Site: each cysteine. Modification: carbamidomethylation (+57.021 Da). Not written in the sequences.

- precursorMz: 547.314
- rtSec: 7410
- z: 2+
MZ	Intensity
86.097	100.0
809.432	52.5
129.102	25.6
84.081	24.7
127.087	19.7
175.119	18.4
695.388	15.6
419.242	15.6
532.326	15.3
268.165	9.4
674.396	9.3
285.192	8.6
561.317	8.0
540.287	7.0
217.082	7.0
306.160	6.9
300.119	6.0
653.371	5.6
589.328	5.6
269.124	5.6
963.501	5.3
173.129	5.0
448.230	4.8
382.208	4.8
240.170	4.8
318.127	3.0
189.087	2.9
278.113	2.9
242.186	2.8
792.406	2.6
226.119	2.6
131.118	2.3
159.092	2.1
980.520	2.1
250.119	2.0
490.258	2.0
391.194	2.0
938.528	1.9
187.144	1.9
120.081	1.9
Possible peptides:
#1 [+43.0058]-IKNYILMR (98%)
Mods: carbamylation on the N-terminus | Intensity explained: 72% | Source protein: Matrin-3 (MATR3, P43243) | Taxon: Homo sapiens | Order not shown by the fragments: I1-K2
Marked peaks: 86.097: immonium L/I, 809.432: y6, 129.102: a1, 84.081: immonium K-NH3, 175.119: y1, 695.388: y5, 419.242: y3, 532.326: y4, 268.165: b2-NH3, 285.192: b2, 306.160: y2, 382.208: b3-NH3, 278.113: int(NY), 792.406: y6-NH3, 250.119: int(NY-CO), 391.194: int(NYI)

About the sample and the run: The sample is from Homo sapiens. Sample conditions: strain: LoVo. Peptides were produced with trypsin as the protease. Fragmentation was done with HCD.